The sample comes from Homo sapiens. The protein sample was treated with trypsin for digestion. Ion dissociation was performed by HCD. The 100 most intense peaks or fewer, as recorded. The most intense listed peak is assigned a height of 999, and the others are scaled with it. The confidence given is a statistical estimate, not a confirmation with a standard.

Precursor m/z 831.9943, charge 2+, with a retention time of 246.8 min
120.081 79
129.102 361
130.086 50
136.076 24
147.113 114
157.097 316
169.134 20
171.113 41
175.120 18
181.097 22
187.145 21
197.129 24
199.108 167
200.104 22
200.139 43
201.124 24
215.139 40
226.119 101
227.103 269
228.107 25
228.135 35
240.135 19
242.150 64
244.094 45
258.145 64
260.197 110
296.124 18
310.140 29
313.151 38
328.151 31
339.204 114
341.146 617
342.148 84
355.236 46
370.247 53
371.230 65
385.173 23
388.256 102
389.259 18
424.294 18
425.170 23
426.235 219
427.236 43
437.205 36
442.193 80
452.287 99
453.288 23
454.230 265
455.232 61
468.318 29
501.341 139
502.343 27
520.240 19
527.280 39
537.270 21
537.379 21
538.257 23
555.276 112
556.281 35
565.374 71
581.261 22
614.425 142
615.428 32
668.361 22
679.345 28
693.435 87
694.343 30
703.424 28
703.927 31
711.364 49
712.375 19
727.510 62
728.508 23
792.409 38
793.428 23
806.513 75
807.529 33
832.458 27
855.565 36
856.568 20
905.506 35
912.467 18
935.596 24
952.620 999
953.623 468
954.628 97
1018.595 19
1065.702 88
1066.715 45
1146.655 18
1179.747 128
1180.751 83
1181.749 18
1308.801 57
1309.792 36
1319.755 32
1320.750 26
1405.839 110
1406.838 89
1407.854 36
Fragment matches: 129.10 a1, 130.09 y1-NH3, 147.11 y1, 157.10 b1, 171.11 internal TP-CO, 181.10 internal TP-H2O, 199.11 internal TP, 200.14 internal NL-CO, 226.12 internal PQ, 227.10 internal PE, 228.11 internal PE 13C, 228.14 internal NL, 240.14 b2-H2O, 242.15 internal QI, 244.09 internal EN, 258.15 b2, 260.20 y2, 310.14 internal TPE-H2O, 328.15 internal TPE, 339.20 internal LPQ, 341.15 internal PEN, 342.15 internal PEN 13C, 355.24 internal QIL, 370.25 y3-H2O, 371.23 y3-NH3, 388.26 y3, 389.26 y3 13C, 442.19 internal TPEN, 452.29 internal LPQI, 453.29 internal LPQI 13C, 454.23 internal PENL, 455.23 internal PENL 13C, 468.32 internal QILL, 501.34 y4, 502.34 y4 13C, 565.37 internal PQILL, 581.26 b5-NH3, 614.43 y5, 615.43 y5 13C, 679.35 internal PENLPQ, 693.44 internal PQILLQ, 694.34 b6-NH3, 703.42 y12^2+, 703.93 y12^2+ 13C, 711.36 b6, 727.51 y6, 728.51 y6 13C, 855.57 y7, 856.57 y7 13C, 935.60 y8-NH3, 952.62 y8, 953.62 y8 13C, 954.63 y8 13C2, 1065.70 y9, 1179.75 y10, 1180.75 y10 13C, 1181.75 y10 13C2, 1308.80 y11, 1405.84 y12, 1406.84 y12 13C, 1407.85 y12 13C2
Peptide call: (+43.01)-ITPENLPQILLQLK
Conf.: firm
Not ruled out: nothing close
PTMs: carbamylation on the N-terminus; Chemical formula: C76H131N19O22; Precursor mass error: +1.5 ppm; Share of listed intensity explained: 82%; Cleavages seen: 13 of 13